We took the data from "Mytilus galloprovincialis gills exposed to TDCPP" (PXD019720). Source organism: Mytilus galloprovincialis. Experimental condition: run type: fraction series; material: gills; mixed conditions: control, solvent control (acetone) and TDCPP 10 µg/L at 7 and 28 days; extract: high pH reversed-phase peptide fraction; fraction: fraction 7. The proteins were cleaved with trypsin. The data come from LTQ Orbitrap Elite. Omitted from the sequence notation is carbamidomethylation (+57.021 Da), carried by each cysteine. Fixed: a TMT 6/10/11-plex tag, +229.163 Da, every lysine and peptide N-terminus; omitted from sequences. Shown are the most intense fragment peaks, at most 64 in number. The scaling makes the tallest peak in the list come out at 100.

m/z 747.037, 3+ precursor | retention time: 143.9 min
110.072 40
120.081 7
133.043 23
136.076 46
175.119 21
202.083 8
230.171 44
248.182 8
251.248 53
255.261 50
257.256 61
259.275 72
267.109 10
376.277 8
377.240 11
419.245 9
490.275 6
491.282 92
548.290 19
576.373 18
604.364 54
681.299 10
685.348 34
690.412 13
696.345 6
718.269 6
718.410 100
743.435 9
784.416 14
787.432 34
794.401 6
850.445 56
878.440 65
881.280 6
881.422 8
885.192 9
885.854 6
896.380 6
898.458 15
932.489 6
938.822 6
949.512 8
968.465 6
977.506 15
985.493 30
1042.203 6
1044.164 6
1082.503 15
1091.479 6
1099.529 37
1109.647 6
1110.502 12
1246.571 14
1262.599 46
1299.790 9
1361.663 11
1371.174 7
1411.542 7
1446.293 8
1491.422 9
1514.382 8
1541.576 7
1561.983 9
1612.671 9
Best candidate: FNLNCVYNSNVHELMR (high, 99%)
Theoretical neutral mass: 2238.0877 Da; Explained intensity: 63%; Backbone bonds with an ion: 14 of 15; Protein: Nucleolar protein 58 (MGAL_10B010920, A0A8B6D557); Organism: Mytilus galloprovincialis; Order not fixed by the main ion series: L14-M15
Ions assigned: 175.119 = y(1); 419.245 = y(3); 548.290 = y(4); 685.348 = y(5); 784.416 = y(6); 898.458 = y(7); 985.493 = y(8); 1099.529 = y(9); 1262.599 = y(10); 1361.663 = y(11); 377.240 = b(1); 491.282 = b(2); 604.364 = b(3); 718.410 = b(4); 878.440 = b(5); 977.506 = b(6); 968.465 = y(8)-NH3; 1082.503 = y(9)-NH3; 576.373 = a(3); 690.412 = a(4); 850.445 = a(5); 949.512 = a(6); 202.083 = int(NS); 267.109 = int(HE); 110.072 = imm. H; 120.081 = imm. F; 133.043 = imm. C(cam); 136.076 = imm. Y; 230.171 = tag ion